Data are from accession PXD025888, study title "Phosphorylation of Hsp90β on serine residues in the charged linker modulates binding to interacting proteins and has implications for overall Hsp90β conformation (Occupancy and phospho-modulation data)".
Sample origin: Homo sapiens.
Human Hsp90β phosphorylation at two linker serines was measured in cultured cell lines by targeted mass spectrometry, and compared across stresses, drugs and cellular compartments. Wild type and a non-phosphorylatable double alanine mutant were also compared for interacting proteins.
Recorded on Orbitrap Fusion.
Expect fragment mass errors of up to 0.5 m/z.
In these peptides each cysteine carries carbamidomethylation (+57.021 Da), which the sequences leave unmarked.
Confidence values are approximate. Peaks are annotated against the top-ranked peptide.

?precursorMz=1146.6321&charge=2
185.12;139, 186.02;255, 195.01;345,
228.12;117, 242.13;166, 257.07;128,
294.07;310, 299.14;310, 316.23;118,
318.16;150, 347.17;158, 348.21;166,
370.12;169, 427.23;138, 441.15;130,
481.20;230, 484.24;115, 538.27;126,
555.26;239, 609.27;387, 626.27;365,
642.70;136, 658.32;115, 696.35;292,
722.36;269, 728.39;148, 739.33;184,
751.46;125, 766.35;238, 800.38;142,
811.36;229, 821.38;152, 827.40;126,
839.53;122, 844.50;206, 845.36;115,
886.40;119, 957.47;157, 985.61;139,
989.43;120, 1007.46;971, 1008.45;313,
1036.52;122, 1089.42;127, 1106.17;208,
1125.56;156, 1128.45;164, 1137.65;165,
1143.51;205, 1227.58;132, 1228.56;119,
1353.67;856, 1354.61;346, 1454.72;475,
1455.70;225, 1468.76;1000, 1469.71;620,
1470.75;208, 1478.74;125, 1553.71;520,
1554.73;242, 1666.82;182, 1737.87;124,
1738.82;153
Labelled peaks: 318.16 is y_2 +YK[+8.0142], 481.20 is y_3 +Y, 696.35 is y_5 +NT, 811.36 is y_6 +D, 1007.46 is y_8 +PV, 1143.51 is y_9 +K[+8.0142], 1353.67 is y_11 +PL, 1454.72 is y_12 +T, 728.39 is y_12++, 1553.71 is y_13 +V, 1666.82 is y_14 +I, 1737.87 is y_15 +A, 186.02 is b_2 +AN, 299.14 is b_3 +L, 427.23 is b_4 +Q, 555.26 is b_5 +Q, 626.27 is b_6 +A, 739.33 is b_7 +I, 1036.52 is b_10 +VTP, 989.43 is y_8-H2O, 1125.56 is y_9-H2O, 538.27 is b_5-NH3, 609.27 is b_6-NH3, 722.36 is b_7-NH3, 821.38 is b_8-NH3, 1137.65 is precursor-H2O++, 1008.45 is y_8 13C, 1354.61 is y_11 13C, 1455.70 is y_12 13C, 1554.73 is y_13 13C, 1738.82 is y_15 13C
Possible sequences:
#1 ANLQQAIVTPLK[+8.0142]PVDNTYYK[+8.0142] [high, 99%]
PTMs: a heavy SILAC label on K12 and a heavy SILAC label on K20; Elemental formula: C92[13C]12H166N22[15N]4O31; Theoretical neutral mass: 2291.2496 Da; Error: +0.0 ppm; Intensity explained: 57%; Cleavages seen: 15 of 19; From protein: Targeting protein for Xklp2 (TPX2, Q9ULW0); Measured neutral mass: 2291.250 Da; Residues the ladder does not order: A1-N2, P13-V14, N16-T17, Y19-K20